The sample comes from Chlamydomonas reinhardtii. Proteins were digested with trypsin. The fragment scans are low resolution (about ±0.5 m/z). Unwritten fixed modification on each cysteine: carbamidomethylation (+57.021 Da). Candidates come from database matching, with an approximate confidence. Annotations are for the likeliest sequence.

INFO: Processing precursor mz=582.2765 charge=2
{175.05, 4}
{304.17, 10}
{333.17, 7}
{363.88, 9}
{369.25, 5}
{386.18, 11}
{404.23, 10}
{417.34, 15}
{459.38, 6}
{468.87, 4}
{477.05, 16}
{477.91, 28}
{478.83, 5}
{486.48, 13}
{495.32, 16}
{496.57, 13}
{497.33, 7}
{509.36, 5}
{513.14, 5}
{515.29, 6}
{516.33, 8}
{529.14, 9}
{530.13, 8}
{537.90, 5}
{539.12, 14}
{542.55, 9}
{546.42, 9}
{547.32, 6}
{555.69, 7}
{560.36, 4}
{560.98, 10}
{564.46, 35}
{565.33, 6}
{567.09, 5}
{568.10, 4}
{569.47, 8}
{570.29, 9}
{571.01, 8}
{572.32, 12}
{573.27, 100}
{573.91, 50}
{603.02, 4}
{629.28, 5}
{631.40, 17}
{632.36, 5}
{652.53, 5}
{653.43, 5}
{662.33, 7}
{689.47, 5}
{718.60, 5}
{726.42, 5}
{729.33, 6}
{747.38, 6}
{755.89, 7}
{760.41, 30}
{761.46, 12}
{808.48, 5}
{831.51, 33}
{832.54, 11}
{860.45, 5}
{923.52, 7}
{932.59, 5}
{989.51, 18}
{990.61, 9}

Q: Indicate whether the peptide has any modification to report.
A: No, nothing to report.

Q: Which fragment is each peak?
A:
mz,ion
304.17,y2
333.17,b4
386.18,b5-H2O
404.23,b5
417.34,y3
486.48,y9-H2O++
495.32,y9++
515.29,b6-H2O
516.33,y4
539.12,y10++
573.27,parent-H2O++
631.40,y5
632.36,y5 isotope
729.33,b8-H2O
747.38,b8
760.41,y6
761.46,y6 isotope
831.51,y7
832.54,y7 isotope
860.45,b9
932.59,y8
989.51,y9 or b10

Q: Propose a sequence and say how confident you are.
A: SSGTAEDVLER (almost certain)

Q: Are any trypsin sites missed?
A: There are none.

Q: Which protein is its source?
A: Uncharacterized protein (CHLRE_02g077401v5, A0A2K3E099), residues 8 to 18.

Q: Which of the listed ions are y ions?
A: y2, y3, y4, y5, y6, y7, y8, y9 and y10.

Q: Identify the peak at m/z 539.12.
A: The m/z 539.12 peak is y10++, meaning the last 10 residues (SGTAEDVLER), charge 2+.